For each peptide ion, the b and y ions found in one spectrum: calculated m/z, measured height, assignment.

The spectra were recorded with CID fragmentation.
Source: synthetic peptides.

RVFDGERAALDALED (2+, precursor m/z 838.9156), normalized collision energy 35
256.177 1 "b2"
263.087 1 "y2"
376.171 1 "y3"
403.245 2 "b3"
430.722 1 "b7(2+)"
447.209 1 "y4"
466.241 1 "b8(2+)"
518.272 54 "b4"
558.301 4 "b10(2+)"
562.235 1 "y5"
575.294 1 "b5"
580.283 1 "y11(2+)"
615.815 100 "b11(2+)"
651.333 5 "b12(2+)"
675.320 1 "y6"
704.336 5 "b6"
707.875 6 "b13(2+)"
711.331 1 "y13(2+)"
746.357 1 "y7"
772.397 38 "b14(2+)"
817.394 3 "y8"
860.437 1 "b7"
931.474 1 "b8"
973.495 5 "y9"
1002.512 1 "b9"
1102.537 1 "y10"
1115.596 1 "b10"
1159.559 53 "y11"
1230.623 1 "b11"
1274.586 1 "y12"
1301.660 1 "b12"
1414.744 1 "b13"
1421.654 1 "y13"
1520.723 1 "y14"

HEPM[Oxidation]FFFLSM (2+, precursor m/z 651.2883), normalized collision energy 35
237.090 25 "y2"
267.109 1 "b2"
350.174 8 "y3"
403.171 1 "b6(2+)"
476.705 10 "b7(2+)"
497.243 23 "y4"
511.197 7 "b4"
533.247 30 "b8(2+)"
576.763 100 "b9(2+)"
644.311 2 "y5"
658.265 2 "b5"
791.380 3 "y6"
805.334 33 "b6"
952.402 24 "b7"
1035.468 1 "y8"
1065.486 53 "b8"
1152.518 10 "b9"

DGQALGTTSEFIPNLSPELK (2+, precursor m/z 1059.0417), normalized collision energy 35
301.114 1 "b3"
372.151 1 "b4"
389.239 1 "y3"
485.235 2 "b5"
486.292 9 "y4"
542.257 1 "b6"
573.324 9 "y5"
579.332 1 "y10(2+)"
643.305 1 "b7"
686.408 2 "y6"
687.369 1 "y12(2+)"
737.893 1 "y13(2+)"
744.352 1 "b8"
788.417 1 "y14(2+)"
800.451 1 "y7"
816.928 1 "y15(2+)"
831.384 1 "b9"
897.504 100 "y8"
908.988 1 "y17(2+)"
960.427 2 "b10"
1010.588 13 "y9"
1107.495 7 "b11"
1157.656 10 "y10"
1220.579 36 "b12"
1286.699 5 "y11"
1317.632 1 "b13"
1373.731 9 "y12"
1431.675 1 "b14"
1474.779 5 "y13"
1544.759 8 "b15"
1575.826 2 "y14"
1631.791 6 "b16"
1632.848 15 "y15"
1728.844 1 "b17"
1745.932 2 "y16"
1816.969 1 "y17"
1857.886 1 "b18"
1970.971 1 "b19"

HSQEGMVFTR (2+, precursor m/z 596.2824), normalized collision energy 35
175.119 2 "y1"
225.098 36 "b2"
276.167 6 "y2"
353.157 5 "b3"
420.208 1 "y7(2+)"
423.235 19 "y3"
482.199 22 "b4"
484.237 1 "y8(2+)"
509.227 3 "b9(2+)"
522.303 14 "y4"
527.753 9 "y9(2+)"
539.221 7 "b5"
653.344 5 "y5"
670.261 19 "b6"
710.365 50 "y6"
769.330 11 "b7"
839.408 45 "y7"
916.398 8 "b8"
967.467 100 "y8"
1017.446 5 "b9"
1054.499 91 "y9"

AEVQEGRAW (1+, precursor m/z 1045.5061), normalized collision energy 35
300.155 1 "b3"
428.214 1 "b4"
432.235 1 "y3"
489.257 26 "y4"
557.257 4 "b5"
614.278 1 "b6"
618.299 2 "y5"
746.358 2 "y6"
770.379 37 "b7"
841.416 13 "b8"
845.426 100 "y7"
974.469 1 "y8"

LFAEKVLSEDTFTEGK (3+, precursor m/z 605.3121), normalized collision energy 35
204.134 1 "y2"
261.160 8 "b2"
291.150 1 "y5(2+)"
295.171 1 "b5(2+)"
332.197 1 "b3"
333.177 1 "y3"
341.674 1 "y6(2+)"
344.705 1 "b6(2+)"
399.187 1 "y7(2+)"
401.247 1 "b7(2+)"
434.225 2 "y4"
444.763 1 "b8(2+)"
461.239 1 "b4"
463.709 1 "y8(2+)"
507.225 2 "y9(2+)"
509.284 1 "b9(2+)"
563.767 1 "y10(2+)"
566.798 2 "b10(2+)"
581.293 4 "y5"
589.334 1 "b5"
613.301 1 "y11(2+)"
617.322 2 "b11(2+)"
677.348 2 "y12(2+)"
682.341 3 "y6"
688.403 1 "b6"
690.856 1 "b12(2+)"
741.870 8 "y13(2+)"
777.388 100 "y14(2+)"
797.368 5 "y7"
801.487 3 "b7"
805.901 1 "b14(2+)"
834.412 1 "b15(2+)"
850.923 12 "y15(2+)"
888.519 1 "b8"
926.410 1 "y8"
1013.442 2 "y9"
1017.562 1 "b9"
1126.526 1 "y10"
1132.589 1 "b10"
1225.595 1 "y11"
1233.636 1 "b11"
1353.690 1 "y12"
1380.705 1 "b12"

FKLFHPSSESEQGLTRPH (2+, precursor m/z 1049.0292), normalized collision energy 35
389.255 1 "b3"
409.231 1 "y3"
510.278 3 "y4"
536.323 4 "b4"
537.274 1 "b9(2+)"
623.362 1 "y5"
645.312 7 "b11(2+)"
664.315 1 "y12(2+)"
673.382 39 "b5"
680.384 5 "y6"
712.842 7 "y13(2+)"
737.852 1 "b13(2+)"
770.435 1 "b6"
781.371 5 "y14(2+)"
794.394 1 "b14(2+)"
808.442 6 "y7"
844.918 1 "b15(2+)"
854.906 8 "y15(2+)"
857.467 3 "b7"
911.448 14 "y16(2+)"
922.968 14 "b16(2+)"
937.485 2 "y8"
944.499 2 "b8"
971.495 9 "b17(2+)"
975.495 3 "y17(2+)"
1024.517 9 "y9"
1073.542 4 "b9"
1153.560 3 "y10"
1160.573 1 "b10"
1240.592 5 "y11"
1289.616 5 "b11"
1327.624 6 "y12"
1417.675 3 "b12"
1424.676 100 "y13"
1474.696 1 "b13"
1561.735 12 "y14"
1587.780 3 "b14"
1688.828 1 "b15"
1708.804 3 "y15"
1821.888 1 "y16"
1844.929 4 "b16"
1941.982 1 "b17"

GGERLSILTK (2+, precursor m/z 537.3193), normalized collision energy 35
244.093 1 "b3"
248.160 27 "y2"
257.143 1 "b5(2+)"
281.184 1 "y5(2+)"
300.659 1 "b6(2+)"
357.201 2 "b7(2+)"
361.245 13 "y3"
400.194 12 "b4"
413.743 2 "b8(2+)"
415.777 23 "y7(2+)"
464.267 13 "b9(2+)"
474.329 6 "y4"
480.298 3 "y8(2+)"
508.809 2 "y9(2+)"
513.278 5 "b5"
561.361 6 "y5"
600.310 6 "b6"
674.445 5 "y6"
713.394 39 "b7"
826.478 100 "b8"
830.546 1 "y7"
927.526 47 "b9"
959.588 1 "y8"
1016.610 1 "y9"

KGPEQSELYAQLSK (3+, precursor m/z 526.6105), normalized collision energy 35
147.113 1 "y1"
174.118 1 "y3(2+)"
186.124 1 "b2"
234.145 19 "y2"
238.147 1 "y4(2+)"
270.642 1 "b5(2+)"
273.666 4 "y5(2+)"
283.176 1 "b3"
314.158 1 "b6(2+)"
347.229 14 "y3"
355.198 48 "y6(2+)"
378.680 17 "b7(2+)"
411.740 39 "y7(2+)"
412.219 39 "b4"
435.222 45 "b8(2+)"
475.287 28 "y4"
476.261 13 "y8(2+)"
516.753 67 "b9(2+)"
540.278 7 "b5"
546.325 69 "y5"
552.272 18 "b10(2+)"
583.806 2 "y10(2+)"
616.301 17 "b11(2+)"
627.310 5 "b6"
648.328 1 "y11(2+)"
672.843 48 "b12(2+)"
709.388 100 "y6"
716.359 47 "b13(2+)"
725.365 2 "y13(2+)"
756.352 59 "b7"
822.472 20 "y7"
869.436 36 "b8"
951.515 1 "y8"
1032.500 3 "b9"
1038.547 1 "y9"
1103.537 1 "b10"
1231.595 1 "b11"
1344.679 1 "b12"

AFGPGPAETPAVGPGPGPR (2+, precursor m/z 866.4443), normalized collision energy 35
272.172 1 "y2"
276.134 1 "b3"
329.193 1 "y3"
373.187 1 "b4"
404.227 1 "y9(2+)"
426.246 1 "y4"
430.208 2 "b5"
483.267 1 "y5"
503.277 1 "y11(2+)"
527.261 1 "b6"
580.320 10 "y6"
598.298 2 "b7"
603.317 1 "y13(2+)"
637.342 24 "y7"
651.844 6 "y14(2+)"
680.354 3 "y15(2+)"
727.341 5 "b8"
728.881 43 "y16(2+)"
736.410 4 "y8"
757.392 100 "y17(2+)"
807.447 1 "y9"
828.389 7 "b9"
830.926 4 "y18(2+)"
904.500 42 "y10"
925.441 1 "b10"
996.479 2 "b11"
1005.548 25 "y11"
1095.547 9 "b12"
1134.590 13 "y12"
1152.568 2 "b13"
1205.627 2 "y13"
1249.621 1 "b14"
1302.680 11 "y14"
1306.643 1 "b15"
1359.702 2 "y15"
1403.695 1 "b16"
1456.754 1 "y16"
1460.717 1 "b17"
1513.776 1 "y17"
1557.770 1 "b18"

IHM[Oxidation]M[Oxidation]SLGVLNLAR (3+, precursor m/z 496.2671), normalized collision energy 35
175.119 4 "y1"
180.124 1 "y3(2+)"
237.145 3 "y4(2+)"
246.156 13 "y2"
251.150 3 "b2"
273.114 1 "b4(2+)"
293.687 16 "y5(2+)"
316.630 4 "b5(2+)"
343.221 7 "y6(2+)"
359.240 26 "y3"
371.732 12 "y7(2+)"
373.172 26 "b6(2+)"
398.186 2 "b3"
401.683 18 "b7(2+)"
428.274 5 "y8(2+)"
451.217 100 "b8(2+)"
471.790 24 "y9(2+)"
473.283 60 "y4"
507.759 52 "b9(2+)"
545.221 2 "b4"
545.308 2 "y10(2+)"
564.781 12 "b10(2+)"
586.367 51 "y5"
618.826 8 "y11(2+)"
621.323 20 "b11(2+)"
632.253 5 "b5"
656.841 10 "b12(2+)"
685.436 5 "y6"
687.355 4 "y12(2+)"
742.457 26 "y7"
745.337 13 "b6"
802.359 7 "b7"
855.541 1 "y8"
901.427 14 "b8"
942.573 1 "y9"
1014.511 1 "b9"
1128.554 1 "b10"

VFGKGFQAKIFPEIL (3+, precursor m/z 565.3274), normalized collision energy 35
245.145 6 "b5(2+)"
245.186 6 "y2"
247.144 1 "b2"
304.166 1 "b3"
374.229 1 "y3"
382.708 1 "b7(2+)"
418.227 1 "b8(2+)"
430.268 1 "y7(2+)"
432.261 1 "b4"
471.281 6 "y4"
489.282 1 "b5"
538.816 4 "b10(2+)"
603.350 1 "y10(2+)"
612.350 11 "b11(2+)"
618.350 1 "y5"
636.350 1 "b6"
660.877 1 "b12(2+)"
695.908 1 "y12(2+)"
725.398 100 "b13(2+)"
731.434 1 "y6"
764.409 1 "b7"
781.940 8 "b14(2+)"
797.953 1 "y14(2+)"
835.446 1 "b8"
859.529 1 "y7"
930.566 1 "y8"
963.541 1 "b9"
1058.625 1 "y9"
1076.625 1 "b10"
1205.693 1 "y10"
1223.693 1 "b11"

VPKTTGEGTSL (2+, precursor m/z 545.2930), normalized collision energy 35
197.128 3 "b2"
219.134 14 "y2"
264.163 1 "b5(2+)"
320.182 1 "y3"
325.223 4 "b3"
357.195 4 "b7(2+)"
377.203 3 "y4"
385.706 1 "b8(2+)"
426.271 3 "b4"
436.230 3 "b9(2+)"
479.746 12 "b10(2+)"
495.759 100 "y10(2+)"
506.246 2 "y5"
527.319 34 "b5"
563.267 5 "y6"
584.340 2 "b6"
664.315 3 "y7"
713.383 14 "b7"
765.362 8 "y8"
770.404 3 "b8"
871.452 25 "b9"
893.457 12 "y9"
958.484 4 "b10"
990.510 9 "y10"